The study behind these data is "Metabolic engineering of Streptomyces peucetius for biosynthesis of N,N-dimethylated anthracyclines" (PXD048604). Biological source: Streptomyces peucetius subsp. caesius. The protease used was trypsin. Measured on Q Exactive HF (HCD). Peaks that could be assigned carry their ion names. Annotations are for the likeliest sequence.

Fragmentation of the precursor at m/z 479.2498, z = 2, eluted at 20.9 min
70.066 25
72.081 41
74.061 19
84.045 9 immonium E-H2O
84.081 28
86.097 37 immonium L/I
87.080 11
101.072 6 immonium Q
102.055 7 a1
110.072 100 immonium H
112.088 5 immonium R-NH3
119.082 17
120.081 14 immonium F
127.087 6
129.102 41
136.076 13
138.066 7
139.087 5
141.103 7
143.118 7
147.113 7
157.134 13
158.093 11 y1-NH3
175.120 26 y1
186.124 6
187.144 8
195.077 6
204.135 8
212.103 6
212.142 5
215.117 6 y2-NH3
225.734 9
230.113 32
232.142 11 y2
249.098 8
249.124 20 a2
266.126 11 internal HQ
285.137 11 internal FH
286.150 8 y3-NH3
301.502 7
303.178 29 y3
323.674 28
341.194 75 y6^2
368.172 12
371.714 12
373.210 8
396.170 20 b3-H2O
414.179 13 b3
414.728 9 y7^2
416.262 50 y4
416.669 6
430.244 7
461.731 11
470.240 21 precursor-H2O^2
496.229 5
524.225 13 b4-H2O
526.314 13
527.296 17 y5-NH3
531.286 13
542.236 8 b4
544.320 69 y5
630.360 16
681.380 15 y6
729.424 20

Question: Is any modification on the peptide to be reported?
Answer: No modification to report.

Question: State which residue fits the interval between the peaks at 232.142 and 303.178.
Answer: The spacing comes out at 71.036. That corresponds to alanine (A), residue mass 71.037.

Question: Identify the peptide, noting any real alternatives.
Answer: EFHQIAGR
Confidence: 99%
Probably co-isolated: TQVVTPGTR [z=2] - b2 230.113, y4 430.244, y5 531.286, y6 630.360, y7 729.424